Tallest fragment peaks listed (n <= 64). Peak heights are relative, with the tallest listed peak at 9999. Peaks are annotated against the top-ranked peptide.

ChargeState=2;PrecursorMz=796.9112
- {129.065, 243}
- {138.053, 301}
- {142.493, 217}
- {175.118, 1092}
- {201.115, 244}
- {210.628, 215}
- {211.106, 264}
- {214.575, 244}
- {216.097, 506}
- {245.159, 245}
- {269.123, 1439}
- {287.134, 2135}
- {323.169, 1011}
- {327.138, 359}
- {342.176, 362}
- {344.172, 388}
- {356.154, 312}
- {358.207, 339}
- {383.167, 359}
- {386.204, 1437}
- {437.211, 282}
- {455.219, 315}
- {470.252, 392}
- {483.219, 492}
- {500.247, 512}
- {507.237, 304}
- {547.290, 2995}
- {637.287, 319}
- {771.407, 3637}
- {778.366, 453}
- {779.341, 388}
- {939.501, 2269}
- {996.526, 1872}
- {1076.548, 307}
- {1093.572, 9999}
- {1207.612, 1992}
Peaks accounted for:
* 175.118 = y1 +R
* 771.407 = y8
* 939.501 = y10 +PA
* 470.252 = y10++
* 996.526 = y11 +G
* 1093.572 = y12 +P
* 547.290 = y12++
* 1207.612 = y13 +N
* 287.134 = b3 +ASQ
* 386.204 = b4 +V
* 500.247 = b5 +N
* 1076.548 = y12-NH3
* 269.123 = b3-H2O
* 483.219 = b5-NH3
* 637.287 = b7-NH3
* 358.207 = a4
* 216.097 = internal SQ
* 323.169 = internal PGPA
* 342.176 = internal QVN
Top hit: ASQVNPGPAPGSVNAAR (prob. 90%)
Theoretical neutral mass: 1591.8067 Da | Explained intensity: 87% | Backbone bonds with an ion: 7 of 16 | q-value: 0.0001 | From protein: Transporter, major facilitator family protein (TGGT1_253700, S7UMU8) | Protein positions: 656-672 | Observed mass: 1591.808 Da

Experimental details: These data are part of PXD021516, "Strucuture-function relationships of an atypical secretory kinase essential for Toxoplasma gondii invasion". The sample was taken from Toxoplasma gondii GT1. enzyme=trypsin. Recorded on Q Exactive Plus.